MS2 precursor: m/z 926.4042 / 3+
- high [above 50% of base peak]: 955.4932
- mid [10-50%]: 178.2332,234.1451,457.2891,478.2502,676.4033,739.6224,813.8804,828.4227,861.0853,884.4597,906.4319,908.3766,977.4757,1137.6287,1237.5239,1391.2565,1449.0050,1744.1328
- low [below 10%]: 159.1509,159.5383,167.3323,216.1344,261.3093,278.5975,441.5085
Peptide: KTARPNSEAPLS[Phospho]GS[Phospho]EDADDSNKLSK
Probability correct: 0.85
Competing matches: other (0.15)
Modified residues: phosphorylation on S12 and phosphorylation on S14; Intensity explained: 48%
Assigned peaks: {"234.1451": "y2", "676.4033": "y6", "977.4757": "y9", "457.2891": "b4", "884.4597": "b8", "955.4932": "b9", "478.2502": "b9²⁺", "216.1344": "y2-H2O"}

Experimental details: Derived from Mus musculus. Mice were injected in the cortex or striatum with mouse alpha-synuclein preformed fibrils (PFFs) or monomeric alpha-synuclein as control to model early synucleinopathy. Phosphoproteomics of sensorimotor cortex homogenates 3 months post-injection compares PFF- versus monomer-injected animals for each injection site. Protein digestion was performed with trypsin. Fragmentation was carried out by HCD, with Orbitrap Fusion Lumos as the instrument.